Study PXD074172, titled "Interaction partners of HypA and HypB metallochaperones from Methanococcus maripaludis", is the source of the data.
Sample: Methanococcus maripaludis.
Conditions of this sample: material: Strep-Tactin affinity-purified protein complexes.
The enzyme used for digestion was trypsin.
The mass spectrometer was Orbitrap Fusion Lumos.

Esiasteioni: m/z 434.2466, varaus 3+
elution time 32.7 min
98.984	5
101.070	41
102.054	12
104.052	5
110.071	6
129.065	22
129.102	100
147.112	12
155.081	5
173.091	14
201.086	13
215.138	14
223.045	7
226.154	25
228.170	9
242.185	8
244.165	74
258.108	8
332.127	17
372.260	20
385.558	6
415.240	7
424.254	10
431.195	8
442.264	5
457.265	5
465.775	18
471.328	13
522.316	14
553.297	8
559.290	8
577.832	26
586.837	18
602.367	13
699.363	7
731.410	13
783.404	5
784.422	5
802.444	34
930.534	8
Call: GAELKAEMVKPK
Estimated confidence: 99%
PTMs: none | Calculated mass: 1299.7221 Da | Mass error: -3.1 ppm | Matched intensity: 89% | Backbone bonds with an ion: 11 of 11 | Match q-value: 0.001 | Source protein: Hydrogenase maturation factor HypA (hypA, Q6M0H0) | Residues: 64-75 | Stretches of unproven order: none
Labelled peaks:
98.984	5 unknown
101.070	41 a2
102.054	12 Imm-E
104.052	5 Imm-M
110.071	6 unknown
129.065	22 b2
129.102	100 y1-H2O
147.112	12 y1
155.081	5 unknown
173.091	14 int(AE-CO)
201.086	13 int(AE)
215.138	14 unknown
223.045	7 unknown
226.154	25 y2-H2O
228.170	9 int(VK)
242.185	8 int(LK)
244.165	74 y2
258.108	8 b3
332.127	17 int(AEM)
372.260	20 y3
385.558	6 unknown
415.240	7 y11^3
424.254	10 unknown
431.195	8 int(AEMV)
442.264	5 int(AELK)
457.265	5 y8-NH3^2
465.775	18 y8^2
471.328	13 y4
522.316	14 y9^2
553.297	8 b6-NH3
559.290	8 unknown
577.832	26 y10-H2O^2
586.837	18 y10^2
602.367	13 y5
699.363	7 b7
731.410	13 y6
783.404	5 unknown
784.422	5 unknown
802.444	34 y7
930.534	8 y8